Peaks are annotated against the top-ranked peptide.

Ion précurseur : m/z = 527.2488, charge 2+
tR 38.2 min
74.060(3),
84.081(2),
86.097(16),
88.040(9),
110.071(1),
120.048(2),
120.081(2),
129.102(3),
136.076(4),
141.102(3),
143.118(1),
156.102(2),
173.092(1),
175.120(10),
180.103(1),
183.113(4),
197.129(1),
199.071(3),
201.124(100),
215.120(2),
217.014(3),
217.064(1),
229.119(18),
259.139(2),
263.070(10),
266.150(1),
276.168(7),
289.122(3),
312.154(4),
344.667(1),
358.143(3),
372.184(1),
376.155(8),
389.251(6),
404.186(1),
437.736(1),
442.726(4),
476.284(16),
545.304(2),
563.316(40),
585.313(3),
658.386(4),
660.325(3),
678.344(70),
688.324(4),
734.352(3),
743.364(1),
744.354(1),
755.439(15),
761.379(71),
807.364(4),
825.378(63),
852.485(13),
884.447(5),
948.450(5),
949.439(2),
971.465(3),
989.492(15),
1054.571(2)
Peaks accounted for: 175.120 = y1 +R, 276.168 = y2 +T, 389.251 = y3 +L, 476.284 = y4 +S, 563.316 = y5 +S, 678.344 = y6 +D, 825.378 = y7 +M(+15.99), 229.119 = b2 +DI, 376.155 = b3 +M(+15.99), 259.139 = y2-17, 545.304 = y5-18, 761.379 = y7-64, 807.364 = y7-18, 404.186 = y7-18^2, 312.154 = b3-64, 358.143 = b3-18, 88.040 = a1, 201.124 = a2, 263.070 = internal M(+15.99)D, 74.060 = imm(T), 86.097 = imm(L/I)
Candidates:
1. DIM(+15.99)DSSLTR (99%)
Mods: oxidation on M3
Molecular formula: C41H72N12O18S
Calculated mass: 1052.4808 Da
Matched intensity: 78%
From protein: Farnesyl pyrophosphate synthase (FDPS, P14324)
Residues: 170-178
Neutral mass: 1052.483 Da
Order not shown by the fragments: D1-I2

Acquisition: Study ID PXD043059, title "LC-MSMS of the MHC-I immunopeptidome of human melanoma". Material from Homo sapiens was analysed. Sample conditions: extract: MHC class I immunoprecipitated peptides. Was there a digestion step? No, the peptides were measured without protease treatment. Instrument: orbitrap.